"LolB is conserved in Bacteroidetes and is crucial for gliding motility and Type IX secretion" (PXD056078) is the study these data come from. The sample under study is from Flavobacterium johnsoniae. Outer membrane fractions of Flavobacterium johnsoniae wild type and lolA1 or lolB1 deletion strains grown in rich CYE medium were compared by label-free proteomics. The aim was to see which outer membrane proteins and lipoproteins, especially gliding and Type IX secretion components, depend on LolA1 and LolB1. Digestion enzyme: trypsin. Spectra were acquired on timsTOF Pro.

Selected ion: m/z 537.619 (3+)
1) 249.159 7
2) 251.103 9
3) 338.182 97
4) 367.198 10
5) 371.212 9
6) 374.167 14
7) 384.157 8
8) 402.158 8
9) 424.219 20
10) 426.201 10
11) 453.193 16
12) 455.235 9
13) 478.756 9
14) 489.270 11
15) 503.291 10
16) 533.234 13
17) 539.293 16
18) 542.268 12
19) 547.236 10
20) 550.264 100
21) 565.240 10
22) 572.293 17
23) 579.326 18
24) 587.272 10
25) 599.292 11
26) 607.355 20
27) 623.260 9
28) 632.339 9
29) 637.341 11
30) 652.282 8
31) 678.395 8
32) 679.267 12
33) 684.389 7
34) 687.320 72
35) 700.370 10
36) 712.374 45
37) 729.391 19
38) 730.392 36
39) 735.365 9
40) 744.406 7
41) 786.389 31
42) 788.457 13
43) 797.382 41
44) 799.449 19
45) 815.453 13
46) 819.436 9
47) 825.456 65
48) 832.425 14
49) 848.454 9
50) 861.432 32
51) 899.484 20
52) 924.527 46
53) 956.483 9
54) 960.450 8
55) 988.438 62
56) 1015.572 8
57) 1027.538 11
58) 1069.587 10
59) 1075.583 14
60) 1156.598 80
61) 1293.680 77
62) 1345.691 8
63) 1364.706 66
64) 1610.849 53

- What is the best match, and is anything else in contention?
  {"FVAHSGLIVHPDYR": "firm, 99%"}

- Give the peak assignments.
  y2: 338.182
b4: 455.235
y4-NH3: 533.234
b5: 542.268
y4: 550.264
b6: 599.292
b12^2+: 637.341
y5: 687.320
b7: 712.374
y6: 786.389
b8: 825.456
y7: 899.484
b9: 924.527
y9: 1069.587
y10: 1156.598
y11: 1293.680
y12: 1364.706
precursor: 1610.849

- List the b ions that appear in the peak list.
  b4, b5, b6, b7, b8, b9 and b12.